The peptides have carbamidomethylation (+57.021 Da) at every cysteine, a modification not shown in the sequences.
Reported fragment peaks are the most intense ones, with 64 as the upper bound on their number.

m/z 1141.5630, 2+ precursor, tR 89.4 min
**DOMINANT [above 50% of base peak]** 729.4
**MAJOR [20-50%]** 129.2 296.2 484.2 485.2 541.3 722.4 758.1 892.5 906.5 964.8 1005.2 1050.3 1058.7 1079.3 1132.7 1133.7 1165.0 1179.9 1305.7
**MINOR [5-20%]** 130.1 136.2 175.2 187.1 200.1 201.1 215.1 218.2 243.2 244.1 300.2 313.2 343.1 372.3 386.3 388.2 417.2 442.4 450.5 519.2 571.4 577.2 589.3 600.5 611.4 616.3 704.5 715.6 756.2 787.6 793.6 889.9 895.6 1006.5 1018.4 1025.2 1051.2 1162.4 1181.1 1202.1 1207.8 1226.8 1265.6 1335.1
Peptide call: ALDTTGYIAAVDQAYPGDEIAK
Reliability: 90%
Formula: C101H156N24O36 | Mass error: +0.0 ppm | Matched intensity: 31% | Backbone bonds with an ion: 7 of 21 | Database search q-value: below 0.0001
Identified fragments: 729.4 = y7 | 892.5 = y8 | 722.4 = b7 | 1132.7 = p-H2O^2 | 484.2 = b5-H2O | 906.5 = b9 | 1058.7 = b11-H2O | 541.3 = b6-H2O | 1305.7 = y12 | 129.2 = y1-H2O | 300.2 = b3 | 200.1 = y2-H2O | 313.2 = y3-H2O | 136.2 = immonium Y | 218.2 = y2

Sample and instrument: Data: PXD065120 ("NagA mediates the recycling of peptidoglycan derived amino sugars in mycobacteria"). Species sampled: Mycolicibacterium smegmatis. Cells grown in 7H9 to OD600 0.8, lysed by lysozyme, bead-beating and sonication; proteins run briefly on SDS-PAGE, in-gel trypsin digestion; nanoLC on Orbitrap Fusion, HCD, label-free. The sample: material: whole cells; medium: Middlebrook 7H9; time: mid-exponential phase (OD600 0.8); genotype: wild type. Digest: trypsin. The spectra were recorded on Orbitrap Fusion. Fragment m/z values are accurate only to about 0.5.